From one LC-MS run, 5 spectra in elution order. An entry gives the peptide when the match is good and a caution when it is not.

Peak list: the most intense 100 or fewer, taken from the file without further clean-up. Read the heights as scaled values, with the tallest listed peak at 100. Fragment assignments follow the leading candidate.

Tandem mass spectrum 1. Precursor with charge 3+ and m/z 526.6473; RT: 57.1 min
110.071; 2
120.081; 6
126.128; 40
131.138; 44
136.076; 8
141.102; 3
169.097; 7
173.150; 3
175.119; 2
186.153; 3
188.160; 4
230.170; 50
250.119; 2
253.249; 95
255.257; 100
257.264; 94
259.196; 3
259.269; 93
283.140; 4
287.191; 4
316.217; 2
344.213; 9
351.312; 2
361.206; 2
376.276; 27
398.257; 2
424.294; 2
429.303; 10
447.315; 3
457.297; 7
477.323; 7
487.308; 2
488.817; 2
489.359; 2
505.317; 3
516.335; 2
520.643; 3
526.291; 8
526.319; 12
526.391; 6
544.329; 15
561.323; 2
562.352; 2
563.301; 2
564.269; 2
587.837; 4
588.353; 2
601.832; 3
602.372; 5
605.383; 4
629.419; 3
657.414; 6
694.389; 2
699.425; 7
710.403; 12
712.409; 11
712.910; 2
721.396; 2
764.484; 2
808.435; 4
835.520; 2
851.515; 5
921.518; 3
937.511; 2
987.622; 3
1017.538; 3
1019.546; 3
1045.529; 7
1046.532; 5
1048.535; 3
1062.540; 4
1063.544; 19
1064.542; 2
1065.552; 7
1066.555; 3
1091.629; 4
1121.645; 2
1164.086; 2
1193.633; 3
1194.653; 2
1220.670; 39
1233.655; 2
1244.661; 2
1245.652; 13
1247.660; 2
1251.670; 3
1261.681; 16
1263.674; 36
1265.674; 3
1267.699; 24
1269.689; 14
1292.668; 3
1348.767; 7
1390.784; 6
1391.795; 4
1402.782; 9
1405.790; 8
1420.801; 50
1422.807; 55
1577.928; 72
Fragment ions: no ion series assigned
Match: unknown
Measured neutral mass: 1576.920 Da

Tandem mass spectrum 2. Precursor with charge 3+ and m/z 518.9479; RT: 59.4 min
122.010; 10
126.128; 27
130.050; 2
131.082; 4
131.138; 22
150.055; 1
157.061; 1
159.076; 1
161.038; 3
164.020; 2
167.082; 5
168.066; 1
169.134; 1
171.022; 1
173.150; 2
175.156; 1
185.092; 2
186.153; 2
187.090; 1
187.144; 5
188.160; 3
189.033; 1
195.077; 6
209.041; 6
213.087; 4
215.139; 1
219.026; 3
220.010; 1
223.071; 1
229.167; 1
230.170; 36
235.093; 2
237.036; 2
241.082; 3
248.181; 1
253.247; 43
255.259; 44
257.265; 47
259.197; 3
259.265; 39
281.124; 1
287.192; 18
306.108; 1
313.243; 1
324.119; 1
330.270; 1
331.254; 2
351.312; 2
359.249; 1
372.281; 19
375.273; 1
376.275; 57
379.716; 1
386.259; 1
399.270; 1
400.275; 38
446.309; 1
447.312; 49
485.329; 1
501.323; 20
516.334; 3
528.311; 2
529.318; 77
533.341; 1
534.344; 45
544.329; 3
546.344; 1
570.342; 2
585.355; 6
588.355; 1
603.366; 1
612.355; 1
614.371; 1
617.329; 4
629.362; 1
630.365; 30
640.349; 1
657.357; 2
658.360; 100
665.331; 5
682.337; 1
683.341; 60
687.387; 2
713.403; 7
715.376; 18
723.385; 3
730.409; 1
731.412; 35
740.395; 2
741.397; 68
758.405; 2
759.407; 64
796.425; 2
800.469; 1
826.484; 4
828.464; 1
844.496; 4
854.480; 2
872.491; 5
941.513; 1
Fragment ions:
y_1 376.275
y_2 447.312
y_3 534.344
y_4 683.341
y_5 796.425
b_1 287.192
b_2 400.275
b_3 529.318
b_4 658.360
b_5 759.407
b_6 872.491
y_1-NH3 359.249
y_3-H2O 516.334
y_4-H2O 665.331
b_4-H2O 640.349
b_5-H2O 741.397
b_6-H2O 854.480
a_1 259.197
a_2 372.281
a_3 501.323
a_4 630.365
a_5 731.412
a_6 844.496
SA-CO internal 131.082
SA internal 159.076
TI-CO internal 187.144
C[+45.9877]S-CO internal 209.041
TI internal 215.139
C[+45.9877]S-H2O internal 219.026
C[+45.9877]S internal 237.036
whole tag 230.170
tag reporter 126.128
tag reporter 131.138
Match: [+229.1629]-GLEETIC[+45.9877]SAK[+229.1629] (0.90)
Measured neutral mass: 1553.822 Da

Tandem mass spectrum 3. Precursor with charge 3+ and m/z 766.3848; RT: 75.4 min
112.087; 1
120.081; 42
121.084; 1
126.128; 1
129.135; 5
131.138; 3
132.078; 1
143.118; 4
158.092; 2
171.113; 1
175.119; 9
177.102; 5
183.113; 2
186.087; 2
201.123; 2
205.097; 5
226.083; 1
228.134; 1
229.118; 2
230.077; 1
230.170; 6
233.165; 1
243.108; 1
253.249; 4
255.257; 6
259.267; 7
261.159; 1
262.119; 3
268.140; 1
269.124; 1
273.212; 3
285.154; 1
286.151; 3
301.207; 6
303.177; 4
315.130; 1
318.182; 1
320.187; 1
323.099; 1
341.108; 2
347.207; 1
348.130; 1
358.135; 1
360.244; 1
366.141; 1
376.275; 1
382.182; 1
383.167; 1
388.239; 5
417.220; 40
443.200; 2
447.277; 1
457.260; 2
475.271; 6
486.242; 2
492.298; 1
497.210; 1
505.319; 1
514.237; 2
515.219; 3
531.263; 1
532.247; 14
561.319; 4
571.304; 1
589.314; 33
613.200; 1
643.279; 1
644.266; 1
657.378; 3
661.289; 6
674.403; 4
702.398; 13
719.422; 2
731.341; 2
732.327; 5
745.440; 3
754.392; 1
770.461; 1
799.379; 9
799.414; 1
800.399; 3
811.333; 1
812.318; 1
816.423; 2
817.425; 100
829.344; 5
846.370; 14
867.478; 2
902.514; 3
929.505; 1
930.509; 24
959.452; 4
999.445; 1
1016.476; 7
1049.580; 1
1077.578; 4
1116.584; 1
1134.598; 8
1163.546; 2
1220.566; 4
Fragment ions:
y_1 175.119
y_2 303.177
y_3 417.220
y_4 532.247
y_5 661.289
y_6 732.327
y_7 846.370
y_8 959.452
y_9 1016.476
y_10 1163.546
y_11 1220.566
b_1 301.207
b_2 388.239
b_3 475.271
b_4 589.314
b_5 702.398
b_6 817.425
b_7 930.509
b_8 1077.578
b_9 1134.598
y_1-NH3 158.092
y_2-NH3 286.151
y_4-H2O 514.237
y_4-NH3 515.219
y_5-H2O 643.279
y_5-NH3 644.266
y_7-NH3 829.344
y_9-NH3 999.445
b_3-H2O 457.260
b_4-H2O 571.304
b_6-H2O 799.414
b_6-NH3 800.399
b_9-H2O 1116.584
a_1 273.212
a_2 360.244
a_3 447.277
a_4 561.319
a_5 674.403
a_7 902.514
a_8 1049.580
GI-CO internal 143.118
GI internal 171.113
FG-CO internal 177.102
NA internal 186.087
LD-CO internal 201.123
FG internal 205.097
NL internal 228.134
LD internal 229.118
N(deam)N internal 230.077
LF-CO internal 233.165
NQ internal 243.108
LF internal 261.159
GFG internal 262.119
GIN internal 285.154
NAE internal 315.130
LFG internal 318.182
N(deam)NQ internal 358.135
R-NH3 immonium 112.087
F immonium 120.081
whole tag 230.170
tag reporter 126.128
tag reporter 129.135
tag reporter 131.138
F immonium isotope 121.084
Match: (tmt)-ASSNLDLFGFGINAEN(deam)NQR (0.95)
Calculated mass: 2296.1287 Da | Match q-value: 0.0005 | From protein: Cupin type-1 domain-containing protein (KIW84_056125, A0A9D5AGJ1) | Measured neutral mass: 2296.133 Da

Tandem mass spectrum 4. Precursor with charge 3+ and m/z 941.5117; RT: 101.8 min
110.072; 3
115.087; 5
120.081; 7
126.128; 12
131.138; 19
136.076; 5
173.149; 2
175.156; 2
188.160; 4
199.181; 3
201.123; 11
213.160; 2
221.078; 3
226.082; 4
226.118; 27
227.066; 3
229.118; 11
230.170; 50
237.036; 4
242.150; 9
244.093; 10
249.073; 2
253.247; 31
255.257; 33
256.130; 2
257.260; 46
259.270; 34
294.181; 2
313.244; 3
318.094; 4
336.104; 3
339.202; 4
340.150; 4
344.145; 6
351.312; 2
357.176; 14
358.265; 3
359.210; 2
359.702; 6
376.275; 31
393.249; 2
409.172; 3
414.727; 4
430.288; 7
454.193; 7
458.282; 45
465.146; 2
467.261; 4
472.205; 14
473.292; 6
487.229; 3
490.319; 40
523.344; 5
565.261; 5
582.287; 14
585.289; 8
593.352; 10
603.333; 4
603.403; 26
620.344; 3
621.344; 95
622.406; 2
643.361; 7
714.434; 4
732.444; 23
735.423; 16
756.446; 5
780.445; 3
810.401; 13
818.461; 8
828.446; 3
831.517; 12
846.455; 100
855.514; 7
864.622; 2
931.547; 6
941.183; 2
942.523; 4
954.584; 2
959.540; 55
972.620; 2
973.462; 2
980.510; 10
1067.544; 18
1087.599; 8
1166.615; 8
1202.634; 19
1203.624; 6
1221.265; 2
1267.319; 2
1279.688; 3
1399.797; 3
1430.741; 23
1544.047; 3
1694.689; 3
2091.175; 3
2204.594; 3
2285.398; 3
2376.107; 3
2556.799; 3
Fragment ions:
y_1 376.275
y_2 490.319
y_3 603.403
y_4 732.444
y_5 831.517
y_6 980.510
y_7 1067.544
y_8 1166.615
y_9 1279.688
b_1 458.282
b_2 621.344
b_3^2+ 359.702
b_4 846.455
b_5 959.540
b_6 1087.599
b_7 1202.634
b_9 1430.741
y_1-H2O 358.265
y_2-NH3 473.292
y_4-H2O 714.434
b_2-H2O 603.333
b_4-H2O 828.446
b_4-H2O^2+ 414.727
a_1 430.288
a_2 593.352
a_4 818.461
a_5 931.547
DL-CO internal 201.123
LV internal 213.160
C[+45.9877]V-CO internal 221.078
PQ internal 226.118
DL internal 229.118
SC[+45.9877] internal 237.036
QL internal 242.150
QD internal 244.093
C[+45.9877]V internal 249.073
VSC[+45.9877]-H2O internal 318.094
VSC[+45.9877] internal 336.104
PQL internal 339.202
DLD internal 344.145
LQD internal 357.176
SC[+45.9877]VE internal 465.146
PQLQ internal 467.261
QDLD internal 472.205
PQLQD internal 582.287
Y immonium 136.076
whole tag 230.170
tag reporter 126.128
tag reporter 131.138
Match: [+229.1629]-K[+100.0160]YPQLQDLDILVSC[+45.9877]VEINK[+229.1629] (0.40)
Measured neutral mass: 2821.513 Da

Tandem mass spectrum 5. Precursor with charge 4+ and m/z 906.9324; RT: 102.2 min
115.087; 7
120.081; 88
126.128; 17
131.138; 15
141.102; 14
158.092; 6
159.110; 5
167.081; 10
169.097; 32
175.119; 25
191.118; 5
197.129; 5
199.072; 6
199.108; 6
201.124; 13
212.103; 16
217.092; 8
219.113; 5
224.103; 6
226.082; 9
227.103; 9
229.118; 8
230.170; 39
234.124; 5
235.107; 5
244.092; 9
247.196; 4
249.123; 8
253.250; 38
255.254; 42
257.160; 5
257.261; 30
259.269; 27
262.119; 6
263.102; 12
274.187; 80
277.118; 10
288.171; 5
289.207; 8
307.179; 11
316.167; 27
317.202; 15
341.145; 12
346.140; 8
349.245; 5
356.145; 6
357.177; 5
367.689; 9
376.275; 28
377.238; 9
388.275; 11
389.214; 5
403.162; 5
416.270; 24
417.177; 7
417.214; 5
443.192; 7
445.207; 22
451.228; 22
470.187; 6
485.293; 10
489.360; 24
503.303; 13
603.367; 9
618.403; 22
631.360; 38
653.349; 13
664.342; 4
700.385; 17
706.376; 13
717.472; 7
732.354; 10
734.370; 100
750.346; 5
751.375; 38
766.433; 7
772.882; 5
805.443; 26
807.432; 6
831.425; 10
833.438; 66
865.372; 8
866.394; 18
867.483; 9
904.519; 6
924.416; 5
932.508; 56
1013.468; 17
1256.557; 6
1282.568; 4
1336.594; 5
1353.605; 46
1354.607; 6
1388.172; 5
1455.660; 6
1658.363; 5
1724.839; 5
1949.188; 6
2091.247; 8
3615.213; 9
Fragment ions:
y_1 175.119
y_2 274.187
y_3 389.214
y_5 664.342
y_6 751.375
y_7 866.394
y_8 1013.468
y_10 1256.557
y_11 1353.605
b_1 317.202
b_2 416.270
b_3 503.303
b_4 631.360
b_5 734.370
b_6 833.438
b_7 932.508
y_1-NH3 158.092
y_2-NH3 257.160
b_3-H2O 485.293
a_1 289.207
a_2 388.275
a_4 603.367
a_5 706.376
a_6 805.443
PA-CO internal 141.102
PA internal 169.097
AF-CO internal 191.118
VP internal 197.129
TP internal 199.108
DL-CO internal 201.124
PN internal 212.103
AF internal 219.113
NE-H2O internal 226.082
DL internal 229.118
NF-CO internal 234.124
SF internal 235.107
NE internal 244.092
FT internal 249.123
NF internal 262.119
FD internal 263.102
FE internal 277.118
PAF internal 316.167
PNE internal 341.145
PAFE internal 445.207
F immonium 120.081
whole tag 230.170
tag reporter 126.128
tag reporter 131.138
y_11 isotope 1354.607
Match: [+229.1629]-SVSQCVVPAFESAFDLNFTPNEFDSFQDVR (0.90)
Measured neutral mass: 3623.700 Da

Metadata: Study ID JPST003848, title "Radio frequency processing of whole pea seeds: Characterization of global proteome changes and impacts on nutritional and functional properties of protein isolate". The sample comes from Lathyrus oleraceus subsp. oleraceus. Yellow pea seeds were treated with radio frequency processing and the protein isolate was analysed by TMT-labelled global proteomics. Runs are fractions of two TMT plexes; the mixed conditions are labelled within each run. The sample: material: seed protein isolate. For digestion, trypsin was used. MS instrument: Q Exactive.